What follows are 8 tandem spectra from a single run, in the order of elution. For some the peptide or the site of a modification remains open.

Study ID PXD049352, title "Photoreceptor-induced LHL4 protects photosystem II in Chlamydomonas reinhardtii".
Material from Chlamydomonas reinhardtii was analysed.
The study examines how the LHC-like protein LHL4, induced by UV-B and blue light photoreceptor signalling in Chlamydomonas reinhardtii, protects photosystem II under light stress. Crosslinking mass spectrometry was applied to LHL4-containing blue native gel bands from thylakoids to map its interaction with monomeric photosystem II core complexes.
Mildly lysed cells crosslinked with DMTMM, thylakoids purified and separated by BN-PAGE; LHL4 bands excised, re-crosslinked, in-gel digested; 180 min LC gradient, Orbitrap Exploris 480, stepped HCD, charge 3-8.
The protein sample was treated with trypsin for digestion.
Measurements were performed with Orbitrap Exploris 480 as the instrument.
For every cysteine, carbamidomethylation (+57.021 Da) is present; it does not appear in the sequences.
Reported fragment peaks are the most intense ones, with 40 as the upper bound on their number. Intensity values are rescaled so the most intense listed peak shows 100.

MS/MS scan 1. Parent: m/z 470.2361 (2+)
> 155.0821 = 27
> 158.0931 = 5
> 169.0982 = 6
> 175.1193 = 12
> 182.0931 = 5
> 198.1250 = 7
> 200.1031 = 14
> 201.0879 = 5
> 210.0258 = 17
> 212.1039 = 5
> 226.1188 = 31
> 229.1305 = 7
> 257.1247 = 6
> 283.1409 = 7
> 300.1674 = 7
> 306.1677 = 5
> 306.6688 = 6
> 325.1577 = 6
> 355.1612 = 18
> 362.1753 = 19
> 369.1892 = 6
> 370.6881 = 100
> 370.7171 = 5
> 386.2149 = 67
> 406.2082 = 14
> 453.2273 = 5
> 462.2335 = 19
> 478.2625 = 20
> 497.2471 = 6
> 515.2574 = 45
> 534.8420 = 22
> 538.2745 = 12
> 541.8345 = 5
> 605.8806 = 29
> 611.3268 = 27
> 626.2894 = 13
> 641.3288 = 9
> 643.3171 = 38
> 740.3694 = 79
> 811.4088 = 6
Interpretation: GAAPQEPGGR
Estimated confidence: firm, 99%
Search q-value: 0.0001
Organism: Chlamydomonas reinhardtii
Interpreted peaks:
> 155.0821 = 27 = int PG
> 158.0931 = 5 = y1-NH3
> 169.0982 = 6 = int AP
> 175.1193 = 12 = y1
> 182.0931 = 5 = b3-H2O
> 198.1250 = 7 = int PQ-CO
> 200.1031 = 14 = b3
> 201.0879 = 5 = unassigned
> 210.0258 = 17 = unassigned
> 212.1039 = 5 = int PGG
> 226.1188 = 31 = int PQ
> 229.1305 = 7 = unassigned
> 257.1247 = 6 = unassigned
> 283.1409 = 7 = unassigned
> 300.1674 = 7 = unassigned
> 306.1677 = 5 = unassigned
> 306.6688 = 6 = unassigned
> 325.1577 = 6 = unassigned
> 355.1612 = 18 = int PQE
> 362.1753 = 19 = y7-NH3^2
> 369.1892 = 6 = y4-NH3
> 370.6881 = 100 = y7^2
> 370.7171 = 5 = unassigned
> 386.2149 = 67 = y4
> 406.2082 = 14 = y8^2
> 453.2273 = 5 = unassigned
> 462.2335 = 19 = unassigned
> 478.2625 = 20 = unassigned
> 497.2471 = 6 = y5-H2O
> 515.2574 = 45 = y5
> 534.8420 = 22 = unassigned
> 538.2745 = 12 = unassigned
> 541.8345 = 5 = unassigned
> 605.8806 = 29 = unassigned
> 611.3268 = 27 = unassigned
> 626.2894 = 13 = y6-NH3
> 641.3288 = 9 = unassigned
> 643.3171 = 38 = y6
> 740.3694 = 79 = y7
> 811.4088 = 6 = y8

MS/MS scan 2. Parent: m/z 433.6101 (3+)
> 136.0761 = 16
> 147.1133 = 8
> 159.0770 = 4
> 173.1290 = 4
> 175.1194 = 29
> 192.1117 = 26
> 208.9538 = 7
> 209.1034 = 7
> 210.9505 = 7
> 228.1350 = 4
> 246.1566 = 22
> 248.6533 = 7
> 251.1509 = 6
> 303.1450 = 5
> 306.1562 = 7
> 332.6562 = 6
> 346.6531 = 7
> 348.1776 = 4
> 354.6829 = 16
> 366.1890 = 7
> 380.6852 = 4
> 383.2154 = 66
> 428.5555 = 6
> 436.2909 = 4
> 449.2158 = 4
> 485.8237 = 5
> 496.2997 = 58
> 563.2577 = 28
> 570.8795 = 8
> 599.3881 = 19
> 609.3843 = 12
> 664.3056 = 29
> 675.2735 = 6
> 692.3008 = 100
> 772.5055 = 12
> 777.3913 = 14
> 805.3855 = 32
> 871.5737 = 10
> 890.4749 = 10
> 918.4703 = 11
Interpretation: TGGLVVKKLVER
Estimated confidence: good, 90%
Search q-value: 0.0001
Organism: Chlamydomonas reinhardtii
Interpreted peaks:
> 136.0761 = 16 = unassigned
> 147.1133 = 8 = unassigned
> 159.0770 = 4 = b2
> 173.1290 = 4 = unassigned
> 175.1194 = 29 = y1
> 192.1117 = 26 = unassigned
> 208.9538 = 7 = unassigned
> 209.1034 = 7 = unassigned
> 210.9505 = 7 = unassigned
> 228.1350 = 4 = unassigned
> 246.1566 = 22 = unassigned
> 248.6533 = 7 = unassigned
> 251.1509 = 6 = unassigned
> 303.1450 = 5 = unassigned
> 306.1562 = 7 = unassigned
> 332.6562 = 6 = unassigned
> 346.6531 = 7 = unassigned
> 348.1776 = 4 = unassigned
> 354.6829 = 16 = unassigned
> 366.1890 = 7 = unassigned
> 380.6852 = 4 = unassigned
> 383.2154 = 66 = unassigned
> 428.5555 = 6 = unassigned
> 436.2909 = 4 = y7^2
> 449.2158 = 4 = unassigned
> 485.8237 = 5 = y8^2
> 496.2997 = 58 = unassigned
> 563.2577 = 28 = unassigned
> 570.8795 = 8 = y10^2
> 599.3881 = 19 = y11^2
> 609.3843 = 12 = unassigned
> 664.3056 = 29 = unassigned
> 675.2735 = 6 = unassigned
> 692.3008 = 100 = unassigned
> 772.5055 = 12 = y6
> 777.3913 = 14 = unassigned
> 805.3855 = 32 = unassigned
> 871.5737 = 10 = y7
> 890.4749 = 10 = unassigned
> 918.4703 = 11 = unassigned
Likely also present: YRENELLHAR, 3+, precursor 434.23. Ions: y2 246.1566, y3 383.2154, b3 449.2158, y4 496.2997, b4 563.2577, y5 609.3843, b5 692.3008, b6 805.3855, b7 918.4703

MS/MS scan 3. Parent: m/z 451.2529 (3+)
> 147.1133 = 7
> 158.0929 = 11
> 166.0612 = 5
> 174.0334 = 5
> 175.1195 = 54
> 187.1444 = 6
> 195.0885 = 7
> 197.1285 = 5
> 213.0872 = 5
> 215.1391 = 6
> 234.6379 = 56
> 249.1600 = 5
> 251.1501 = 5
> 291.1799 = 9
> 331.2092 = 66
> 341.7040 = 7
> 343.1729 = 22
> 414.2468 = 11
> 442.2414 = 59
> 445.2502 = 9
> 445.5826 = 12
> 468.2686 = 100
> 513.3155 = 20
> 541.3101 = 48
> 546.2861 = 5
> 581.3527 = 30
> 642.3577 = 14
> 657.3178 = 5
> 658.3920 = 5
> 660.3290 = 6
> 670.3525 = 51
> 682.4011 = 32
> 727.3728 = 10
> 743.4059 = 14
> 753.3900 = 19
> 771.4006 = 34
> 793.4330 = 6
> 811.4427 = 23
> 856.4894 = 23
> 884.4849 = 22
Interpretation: RGEVVETLHGVR
Estimated confidence: firm, 99%
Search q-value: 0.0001
Interpreted peaks:
> 147.1133 = 7 = unassigned
> 158.0929 = 11 = y1-NH3
> 166.0612 = 5 = unassigned
> 174.0334 = 5 = unassigned
> 175.1195 = 54 = y1
> 187.1444 = 6 = int TL-CO
> 195.0885 = 7 = int HG
> 197.1285 = 5 = int TL-H2O
> 213.0872 = 5 = unassigned
> 215.1391 = 6 = int TL
> 234.6379 = 56 = y4^2
> 249.1600 = 5 = unassigned
> 251.1501 = 5 = int LH
> 291.1799 = 9 = y5^2
> 331.2092 = 66 = y3
> 341.7040 = 7 = y6^2
> 343.1729 = 22 = b3
> 414.2468 = 11 = a4
> 442.2414 = 59 = b4
> 445.2502 = 9 = p-H2O^3
> 445.5826 = 12 = p-NH3^3
> 468.2686 = 100 = y4
> 513.3155 = 20 = a5
> 541.3101 = 48 = b5
> 546.2861 = 5 = unassigned
> 581.3527 = 30 = y5
> 642.3577 = 14 = a6
> 657.3178 = 5 = unassigned
> 658.3920 = 5 = unassigned
> 660.3290 = 6 = unassigned
> 670.3525 = 51 = b6
> 682.4011 = 32 = y6
> 727.3728 = 10 = unassigned
> 743.4059 = 14 = a7
> 753.3900 = 19 = b7-H2O
> 771.4006 = 34 = b7
> 793.4330 = 6 = y7-H2O
> 811.4427 = 23 = y7
> 856.4894 = 23 = a8
> 884.4849 = 22 = b8

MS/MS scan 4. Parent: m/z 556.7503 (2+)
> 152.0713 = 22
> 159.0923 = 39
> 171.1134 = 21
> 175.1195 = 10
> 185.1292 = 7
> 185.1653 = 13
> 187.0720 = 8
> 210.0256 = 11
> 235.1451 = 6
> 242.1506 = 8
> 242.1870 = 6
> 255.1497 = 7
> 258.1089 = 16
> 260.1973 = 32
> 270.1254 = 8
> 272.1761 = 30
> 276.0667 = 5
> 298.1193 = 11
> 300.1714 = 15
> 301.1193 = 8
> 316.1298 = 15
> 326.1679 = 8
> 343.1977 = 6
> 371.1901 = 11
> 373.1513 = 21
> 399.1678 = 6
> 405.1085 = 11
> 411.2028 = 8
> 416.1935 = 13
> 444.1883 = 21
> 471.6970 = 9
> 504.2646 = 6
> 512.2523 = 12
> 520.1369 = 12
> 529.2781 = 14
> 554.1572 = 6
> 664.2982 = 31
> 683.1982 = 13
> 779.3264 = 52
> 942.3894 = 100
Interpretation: AVYDCDEIK
Estimated confidence: firm, 99%
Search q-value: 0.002
Organism: Chlamydomonas reinhardtii
Interpreted peaks:
> 152.0713 = 22 = unassigned
> 159.0923 = 39 = unassigned
> 171.1134 = 21 = b2
> 175.1195 = 10 = unassigned
> 185.1292 = 7 = unassigned
> 185.1653 = 13 = unassigned
> 187.0720 = 8 = unassigned
> 210.0256 = 11 = unassigned
> 235.1451 = 6 = unassigned
> 242.1506 = 8 = unassigned
> 242.1870 = 6 = y2-H2O
> 255.1497 = 7 = unassigned
> 258.1089 = 16 = unassigned
> 260.1973 = 32 = y2
> 270.1254 = 8 = unassigned
> 272.1761 = 30 = unassigned
> 276.0667 = 5 = unassigned
> 298.1193 = 11 = unassigned
> 300.1714 = 15 = unassigned
> 301.1193 = 8 = unassigned
> 316.1298 = 15 = unassigned
> 326.1679 = 8 = unassigned
> 343.1977 = 6 = unassigned
> 371.1901 = 11 = unassigned
> 373.1513 = 21 = unassigned
> 399.1678 = 6 = unassigned
> 405.1085 = 11 = int CDE
> 411.2028 = 8 = unassigned
> 416.1935 = 13 = unassigned
> 444.1883 = 21 = unassigned
> 471.6970 = 9 = y7^2
> 504.2646 = 6 = y4
> 512.2523 = 12 = unassigned
> 520.1369 = 12 = int DCDE
> 529.2781 = 14 = unassigned
> 554.1572 = 6 = int YDCD
> 664.2982 = 31 = y5
> 683.1982 = 13 = unassigned
> 779.3264 = 52 = y6
> 942.3894 = 100 = y7

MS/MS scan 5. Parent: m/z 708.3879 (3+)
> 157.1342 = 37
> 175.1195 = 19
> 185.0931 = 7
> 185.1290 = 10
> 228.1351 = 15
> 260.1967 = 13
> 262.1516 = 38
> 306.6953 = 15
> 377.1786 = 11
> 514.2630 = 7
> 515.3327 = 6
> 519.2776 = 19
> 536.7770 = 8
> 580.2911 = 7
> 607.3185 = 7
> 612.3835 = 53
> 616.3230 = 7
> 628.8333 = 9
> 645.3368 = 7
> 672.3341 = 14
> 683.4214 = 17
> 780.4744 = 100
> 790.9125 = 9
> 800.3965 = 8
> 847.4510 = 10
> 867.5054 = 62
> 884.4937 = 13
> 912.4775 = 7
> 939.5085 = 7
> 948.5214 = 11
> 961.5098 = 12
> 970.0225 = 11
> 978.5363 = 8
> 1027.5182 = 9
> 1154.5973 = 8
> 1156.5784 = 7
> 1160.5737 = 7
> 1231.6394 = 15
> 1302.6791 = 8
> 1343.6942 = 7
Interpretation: GAVQTKDSRAIESPAPGIVAR
Estimated confidence: good, 90%
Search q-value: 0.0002
Organism: Chlamydomonas reinhardtii
Interpreted peaks:
> 157.1342 = 37 = int AI-CO
> 175.1195 = 19 = y1
> 185.0931 = 7 = int SP
> 185.1290 = 10 = int AI
> 228.1351 = 15 = b3
> 260.1967 = 13 = unassigned
> 262.1516 = 38 = unassigned
> 306.6953 = 15 = y6^2
> 377.1786 = 11 = unassigned
> 514.2630 = 7 = unassigned
> 515.3327 = 6 = y5
> 519.2776 = 19 = unassigned
> 536.7770 = 8 = unassigned
> 580.2911 = 7 = unassigned
> 607.3185 = 7 = unassigned
> 612.3835 = 53 = y6
> 616.3230 = 7 = unassigned
> 628.8333 = 9 = b12^2
> 645.3368 = 7 = unassigned
> 672.3341 = 14 = unassigned
> 683.4214 = 17 = y7
> 780.4744 = 100 = y8
> 790.9125 = 9 = unassigned
> 800.3965 = 8 = unassigned
> 847.4510 = 10 = unassigned
> 867.5054 = 62 = y9
> 884.4937 = 13 = y17^2
> 912.4775 = 7 = unassigned
> 939.5085 = 7 = b19^2
> 948.5214 = 11 = y18^2
> 961.5098 = 12 = unassigned
> 970.0225 = 11 = unassigned
> 978.5363 = 8 = y10-H2O
> 1027.5182 = 9 = unassigned
> 1154.5973 = 8 = unassigned
> 1156.5784 = 7 = unassigned
> 1160.5737 = 7 = unassigned
> 1231.6394 = 15 = unassigned
> 1302.6791 = 8 = unassigned
> 1343.6942 = 7 = b13

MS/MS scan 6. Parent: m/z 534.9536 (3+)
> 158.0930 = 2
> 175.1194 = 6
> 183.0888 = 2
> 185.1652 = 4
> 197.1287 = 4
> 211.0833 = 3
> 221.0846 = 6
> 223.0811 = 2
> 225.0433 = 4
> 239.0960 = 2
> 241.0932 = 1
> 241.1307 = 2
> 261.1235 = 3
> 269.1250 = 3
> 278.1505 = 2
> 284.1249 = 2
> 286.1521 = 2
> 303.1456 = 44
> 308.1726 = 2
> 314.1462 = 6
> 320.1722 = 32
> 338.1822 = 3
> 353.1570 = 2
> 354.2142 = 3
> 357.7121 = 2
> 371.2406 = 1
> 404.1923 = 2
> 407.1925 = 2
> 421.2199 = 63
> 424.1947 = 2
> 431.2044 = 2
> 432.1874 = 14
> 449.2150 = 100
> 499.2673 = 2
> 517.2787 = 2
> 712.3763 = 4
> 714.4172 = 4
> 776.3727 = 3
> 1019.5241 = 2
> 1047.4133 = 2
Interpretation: IVAVHAAM[+15.9949]AGGTGLYR
Estimated confidence: tentative, 60%
Interpreted peaks:
> 158.0930 = 2 = y1-NH3
> 175.1194 = 6 = y1
> 183.0888 = 2 = unassigned
> 185.1652 = 4 = a2
> 197.1287 = 4 = unassigned
> 211.0833 = 3 = unassigned
> 221.0846 = 6 = unassigned
> 223.0811 = 2 = unassigned
> 225.0433 = 4 = unassigned
> 239.0960 = 2 = unassigned
> 241.0932 = 1 = unassigned
> 241.1307 = 2 = unassigned
> 261.1235 = 3 = unassigned
> 269.1250 = 3 = unassigned
> 278.1505 = 2 = unassigned
> 284.1249 = 2 = unassigned
> 286.1521 = 2 = unassigned
> 303.1456 = 44 = unassigned
> 308.1726 = 2 = unassigned
> 314.1462 = 6 = unassigned
> 320.1722 = 32 = y2-H2O
> 338.1822 = 3 = y2
> 353.1570 = 2 = unassigned
> 354.2142 = 3 = unassigned
> 357.7121 = 2 = unassigned
> 371.2406 = 1 = unassigned
> 404.1923 = 2 = unassigned
> 407.1925 = 2 = unassigned
> 421.2199 = 63 = unassigned
> 424.1947 = 2 = unassigned
> 431.2044 = 2 = unassigned
> 432.1874 = 14 = unassigned
> 449.2150 = 100 = unassigned
> 499.2673 = 2 = unassigned
> 517.2787 = 2 = unassigned
> 712.3763 = 4 = unassigned
> 714.4172 = 4 = unassigned
> 776.3727 = 3 = unassigned
> 1019.5241 = 2 = y11-CH4SO
> 1047.4133 = 2 = unassigned

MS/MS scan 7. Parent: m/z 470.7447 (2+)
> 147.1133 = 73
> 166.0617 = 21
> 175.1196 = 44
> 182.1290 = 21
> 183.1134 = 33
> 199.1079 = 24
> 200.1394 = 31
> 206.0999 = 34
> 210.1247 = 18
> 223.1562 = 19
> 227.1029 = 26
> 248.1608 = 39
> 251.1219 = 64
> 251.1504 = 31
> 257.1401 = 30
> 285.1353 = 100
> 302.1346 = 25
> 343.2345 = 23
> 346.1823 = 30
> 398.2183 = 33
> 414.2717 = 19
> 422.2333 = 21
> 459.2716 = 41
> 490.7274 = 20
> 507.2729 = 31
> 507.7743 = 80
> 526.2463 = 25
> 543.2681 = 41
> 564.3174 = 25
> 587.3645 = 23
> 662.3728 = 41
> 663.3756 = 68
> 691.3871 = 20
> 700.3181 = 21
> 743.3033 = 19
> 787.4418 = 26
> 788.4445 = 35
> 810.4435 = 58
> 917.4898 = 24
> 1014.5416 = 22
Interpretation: MFTEALTK
Estimated confidence: good, 90%
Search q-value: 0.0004
Organism: Chlamydomonas reinhardtii
Interpreted peaks:
> 147.1133 = 73 = y1
> 166.0617 = 21 = unassigned
> 175.1196 = 44 = unassigned
> 182.1290 = 21 = unassigned
> 183.1134 = 33 = unassigned
> 199.1079 = 24 = unassigned
> 200.1394 = 31 = unassigned
> 206.0999 = 34 = unassigned
> 210.1247 = 18 = unassigned
> 223.1562 = 19 = unassigned
> 227.1029 = 26 = unassigned
> 248.1608 = 39 = y2
> 251.1219 = 64 = a2
> 251.1504 = 31 = unassigned
> 257.1401 = 30 = unassigned
> 285.1353 = 100 = unassigned
> 302.1346 = 25 = unassigned
> 343.2345 = 23 = y3-H2O
> 346.1823 = 30 = unassigned
> 398.2183 = 33 = unassigned
> 414.2717 = 19 = y4-H2O
> 422.2333 = 21 = unassigned
> 459.2716 = 41 = unassigned
> 490.7274 = 20 = unassigned
> 507.2729 = 31 = unassigned
> 507.7743 = 80 = unassigned
> 526.2463 = 25 = unassigned
> 543.2681 = 41 = unassigned
> 564.3174 = 25 = unassigned
> 587.3645 = 23 = unassigned
> 662.3728 = 41 = y6
> 663.3756 = 68 = unassigned
> 691.3871 = 20 = unassigned
> 700.3181 = 21 = unassigned
> 743.3033 = 19 = unassigned
> 787.4418 = 26 = unassigned
> 788.4445 = 35 = unassigned
> 810.4435 = 58 = unassigned
> 917.4898 = 24 = unassigned
> 1014.5416 = 22 = unassigned
Likely also present: FHLPEAEKLNGR, 3+, precursor 470.92. Ions: y1 175.1196, b2 285.1353, y3 346.1823, b3 398.2183, y5 587.3645, y7 787.4418

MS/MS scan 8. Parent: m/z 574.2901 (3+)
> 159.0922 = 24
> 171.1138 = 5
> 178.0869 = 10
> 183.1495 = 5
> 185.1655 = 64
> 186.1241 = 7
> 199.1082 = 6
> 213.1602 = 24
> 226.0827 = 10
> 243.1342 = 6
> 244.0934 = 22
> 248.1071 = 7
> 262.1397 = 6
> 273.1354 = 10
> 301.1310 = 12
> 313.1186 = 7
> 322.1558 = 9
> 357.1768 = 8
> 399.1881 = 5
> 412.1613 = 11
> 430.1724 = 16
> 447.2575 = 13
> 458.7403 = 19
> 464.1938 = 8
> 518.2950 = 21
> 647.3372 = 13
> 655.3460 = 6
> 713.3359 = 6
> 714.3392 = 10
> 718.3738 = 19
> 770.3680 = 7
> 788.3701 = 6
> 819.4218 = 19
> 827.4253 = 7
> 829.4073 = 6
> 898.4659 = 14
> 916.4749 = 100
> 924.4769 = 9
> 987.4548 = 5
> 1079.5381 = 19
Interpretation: VLENWYPTAEAGKDK
Estimated confidence: firm, 99%
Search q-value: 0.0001
Organism: Chlamydomonas reinhardtii
Interpreted peaks:
> 159.0922 = 24 = Imm-W
> 171.1138 = 5 = int PT-CO
> 178.0869 = 10 = unassigned
> 183.1495 = 5 = unassigned
> 185.1655 = 64 = a2
> 186.1241 = 7 = int GK
> 199.1082 = 6 = int PT
> 213.1602 = 24 = b2
> 226.0827 = 10 = int EN-H2O
> 243.1342 = 6 = int LE
> 244.0934 = 22 = int EN
> 248.1071 = 7 = unassigned
> 262.1397 = 6 = y2
> 273.1354 = 10 = int NW-CO
> 301.1310 = 12 = int NW
> 313.1186 = 7 = unassigned
> 322.1558 = 9 = unassigned
> 357.1768 = 8 = int LEN
> 399.1881 = 5 = int PTAE
> 412.1613 = 11 = int ENW-H2O
> 430.1724 = 16 = int ENW
> 447.2575 = 13 = y4
> 458.7403 = 19 = y9^2
> 464.1938 = 8 = int NWY
> 518.2950 = 21 = y5
> 647.3372 = 13 = y6
> 655.3460 = 6 = unassigned
> 713.3359 = 6 = unassigned
> 714.3392 = 10 = unassigned
> 718.3738 = 19 = y7
> 770.3680 = 7 = unassigned
> 788.3701 = 6 = b6-NH3
> 819.4218 = 19 = y8
> 827.4253 = 7 = unassigned
> 829.4073 = 6 = unassigned
> 898.4659 = 14 = y9-H2O
> 916.4749 = 100 = y9
> 924.4769 = 9 = unassigned
> 987.4548 = 5 = unassigned
> 1079.5381 = 19 = y10